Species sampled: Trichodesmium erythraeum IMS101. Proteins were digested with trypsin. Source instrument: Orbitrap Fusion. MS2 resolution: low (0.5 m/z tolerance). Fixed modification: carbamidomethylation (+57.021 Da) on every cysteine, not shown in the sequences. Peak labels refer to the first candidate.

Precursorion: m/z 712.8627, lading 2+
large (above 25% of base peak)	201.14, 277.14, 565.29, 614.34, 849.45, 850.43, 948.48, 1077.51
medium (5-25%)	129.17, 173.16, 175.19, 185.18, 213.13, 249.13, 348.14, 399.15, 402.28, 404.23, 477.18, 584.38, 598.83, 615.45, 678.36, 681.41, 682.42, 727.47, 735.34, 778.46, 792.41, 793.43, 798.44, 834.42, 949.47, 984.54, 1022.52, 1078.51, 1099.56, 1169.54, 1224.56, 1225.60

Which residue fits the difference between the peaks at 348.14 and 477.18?
Subtraction gives 129.04, which matches the residue mass of glutamate (E) (129.04).

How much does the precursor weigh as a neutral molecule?
The neutral mass is 1423.711 Da, from (m/z − 1.00728) × 2.

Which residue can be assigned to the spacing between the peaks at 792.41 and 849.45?
Measured gap 57.04 versus residue mass 57.02: a match to glycine (G).

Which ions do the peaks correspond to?
y1 +R 175.19
y3 +IN 402.28
y4 +Y 565.29
y5 +L 678.36
y6 +N 792.41
y7 +G 849.45
y8 +V 948.48
y9 +E 1077.51
y10 +F 1224.56
b2 +AE 201.14
b3 +F 348.14
b4 +E 477.18
a2 173.16
y6 isotope 793.43
y7 isotope 850.43
y8 isotope 949.47
y9 isotope 1078.51
y10 isotope 1225.60

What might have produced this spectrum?
AEFEVGNLYINR
Probability correct: 99%

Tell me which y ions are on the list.
y1, y3, y4, y5, y6, y7, y8, y9 and y10.

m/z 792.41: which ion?
m/z 792.41 is identified as y6, representing the last 6 residues (NLYINR), charge 1+.